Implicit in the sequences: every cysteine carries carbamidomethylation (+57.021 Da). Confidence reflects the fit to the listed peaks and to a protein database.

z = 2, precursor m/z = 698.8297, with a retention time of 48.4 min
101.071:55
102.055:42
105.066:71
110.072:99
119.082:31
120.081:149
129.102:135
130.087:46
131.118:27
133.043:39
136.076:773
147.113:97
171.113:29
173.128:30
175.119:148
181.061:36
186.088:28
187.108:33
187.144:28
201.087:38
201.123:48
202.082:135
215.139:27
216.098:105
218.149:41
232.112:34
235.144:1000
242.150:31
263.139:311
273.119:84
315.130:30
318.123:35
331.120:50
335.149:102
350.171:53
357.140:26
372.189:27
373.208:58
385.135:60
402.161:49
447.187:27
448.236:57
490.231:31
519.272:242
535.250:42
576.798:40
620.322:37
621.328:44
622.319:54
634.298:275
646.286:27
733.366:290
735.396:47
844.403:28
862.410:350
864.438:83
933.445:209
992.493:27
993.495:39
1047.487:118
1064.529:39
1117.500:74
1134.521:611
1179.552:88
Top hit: YVSNAEVDAICR
How sure: secure
Monoisotopic mass: 1395.6453 Da
Intensity explained: 74%
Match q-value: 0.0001
Taxon: Giardia intestinalis
Order taken from the database: Y1-V2
Annotated peaks:
- 102.055: imm(E)
- 133.043: imm(C(cam))
- 136.076: imm(Y)
- 175.119: y1
- 186.088: internal NA
- 187.108: internal VS
- 201.087: internal AE
- 202.082: internal SN
- 235.144: a2
- 263.139: b2
- 273.119: internal SNA
- 315.130: internal NAE
- 318.123: y2-NH3
- 335.149: y2
- 350.171: b3
- 372.189: internal VSNA
- 402.161: internal SNAE
- 447.187: b4-NH3
- 448.236: y3
- 519.272: y4
- 535.250: b5
- 634.298: y5
- 646.286: b6-H2O
- 733.366: y6
- 844.403: y7-H2O
- 862.410: y7
- 933.445: y8
- 1047.487: y9
- 1117.500: y10-NH3
- 1134.521: y10

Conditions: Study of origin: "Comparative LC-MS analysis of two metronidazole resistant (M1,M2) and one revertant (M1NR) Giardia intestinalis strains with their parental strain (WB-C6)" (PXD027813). Sampled organism(s): Giardia lamblia ATCC 50803. Peptides were generated by digestion with trypsin. Mass spectrometer: Q Exactive Plus. Fragmentation method: HCD.